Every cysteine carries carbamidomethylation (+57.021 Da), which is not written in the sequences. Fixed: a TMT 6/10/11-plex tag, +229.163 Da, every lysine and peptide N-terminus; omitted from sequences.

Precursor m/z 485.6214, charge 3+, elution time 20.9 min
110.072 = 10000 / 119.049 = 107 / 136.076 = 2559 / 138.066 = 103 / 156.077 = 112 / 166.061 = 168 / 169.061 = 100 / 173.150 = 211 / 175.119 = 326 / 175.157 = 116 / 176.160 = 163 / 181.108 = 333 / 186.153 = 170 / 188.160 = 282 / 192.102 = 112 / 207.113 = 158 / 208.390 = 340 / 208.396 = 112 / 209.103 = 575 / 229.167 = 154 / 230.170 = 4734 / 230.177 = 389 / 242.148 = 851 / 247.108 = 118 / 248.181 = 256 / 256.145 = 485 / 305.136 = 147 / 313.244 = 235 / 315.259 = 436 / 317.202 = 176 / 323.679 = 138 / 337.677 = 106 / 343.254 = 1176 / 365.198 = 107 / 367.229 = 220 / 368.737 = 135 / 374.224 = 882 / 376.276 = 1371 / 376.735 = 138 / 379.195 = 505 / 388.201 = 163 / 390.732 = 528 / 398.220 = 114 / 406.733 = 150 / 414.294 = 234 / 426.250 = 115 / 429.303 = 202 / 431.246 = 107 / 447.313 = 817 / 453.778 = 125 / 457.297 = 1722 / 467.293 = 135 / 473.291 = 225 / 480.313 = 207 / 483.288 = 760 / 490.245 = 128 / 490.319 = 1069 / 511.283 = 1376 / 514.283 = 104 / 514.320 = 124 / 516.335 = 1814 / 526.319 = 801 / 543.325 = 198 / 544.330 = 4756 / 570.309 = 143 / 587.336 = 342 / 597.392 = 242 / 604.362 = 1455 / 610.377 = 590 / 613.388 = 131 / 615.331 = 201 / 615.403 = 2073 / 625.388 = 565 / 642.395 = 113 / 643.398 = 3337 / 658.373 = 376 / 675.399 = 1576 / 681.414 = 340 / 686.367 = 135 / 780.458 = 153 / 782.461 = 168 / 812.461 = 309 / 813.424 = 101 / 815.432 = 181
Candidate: LNSVHANNK
Confidence: 99%
Elemental formula: C57[13C]8H109N17[15N]2O18 | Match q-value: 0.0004 | Protein match: Unconventional myosin-VIIb (MYO7B, Q6PIF6) | Observed mass: 1453.842 Da | Order not fixed by the main ion series: none
Labelled peaks:
ion	m/z
H immonium	110.07
int(HA-CO)	181.11
int(HA)	209.10
tag ion	230.17
a1+	315.26
b1+	343.25
y1+	376.28
b5++	390.73
y5-NH3++	398.22
y5++	406.73
b6++	426.25
a2+	429.30
b2+	457.30
y2-NH3+	473.29
y2+	490.32
a3+	516.34
b3-H2O+	526.32
b3+	544.33
y3-NH3+	587.34
y3+	604.36
a4+	615.40
b4-H2O+	625.39
b4+	643.40
y4-NH3+	658.37
y4+	675.40
b5+	780.46
y5+	812.46

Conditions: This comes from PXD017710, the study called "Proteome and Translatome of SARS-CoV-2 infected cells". Species of origin: Homo sapiens. Sample conditions: run type: fraction series; material: cells; fraction: 8. Digestion was done with trypsin. How were the spectra acquired? On Q Exactive HF, using HCD.